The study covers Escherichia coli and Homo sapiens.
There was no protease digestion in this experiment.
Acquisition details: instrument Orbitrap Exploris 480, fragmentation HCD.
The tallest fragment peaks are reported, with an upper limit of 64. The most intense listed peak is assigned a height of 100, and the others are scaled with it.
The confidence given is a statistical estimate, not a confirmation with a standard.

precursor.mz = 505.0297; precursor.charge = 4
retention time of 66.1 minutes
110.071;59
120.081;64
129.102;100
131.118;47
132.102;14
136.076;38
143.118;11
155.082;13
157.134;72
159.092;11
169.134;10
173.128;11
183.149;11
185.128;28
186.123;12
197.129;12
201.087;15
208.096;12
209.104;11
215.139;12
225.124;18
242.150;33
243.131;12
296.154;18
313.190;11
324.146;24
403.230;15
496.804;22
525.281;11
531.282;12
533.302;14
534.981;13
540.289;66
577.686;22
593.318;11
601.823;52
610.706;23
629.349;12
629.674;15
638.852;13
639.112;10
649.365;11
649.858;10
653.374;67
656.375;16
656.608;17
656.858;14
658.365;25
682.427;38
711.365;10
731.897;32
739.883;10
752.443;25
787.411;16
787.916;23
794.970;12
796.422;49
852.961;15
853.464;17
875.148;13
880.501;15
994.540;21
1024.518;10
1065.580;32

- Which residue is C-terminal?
  Residue: leucine or isoleucine (L/I).

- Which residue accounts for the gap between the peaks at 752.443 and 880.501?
  For a gap of 128.058, the match is glutamine (Q), with residue mass 128.059.

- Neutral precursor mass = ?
  Take the m/z, subtract 1.00728, multiply what remains by 4, and you get 2016.090 Da.

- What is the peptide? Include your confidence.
  - LQALEFLHANQVIHRDI 99%

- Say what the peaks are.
    110.071 imm(H)
  120.081 imm(F)
  132.102 y1
  157.134 int. AL-CO
  185.128 int. AL
  209.104 int. HA
  225.124 b2-NH3
  242.150 b2
  313.190 b3
  403.230 y3
  531.282 y13+++
  540.289 y4
  601.823 y10++
  649.365 y11-H2O++
  649.858 y11-NH3++
  653.374 y5
  658.365 y11++
  731.897 y12++
  752.443 y6
  787.411 y13-H2O++
  787.916 y13-NH3++
  796.422 y13++
  852.961 y14++
  853.464 y14++ isotope
  880.501 y7
  994.540 y8
  1065.580 y9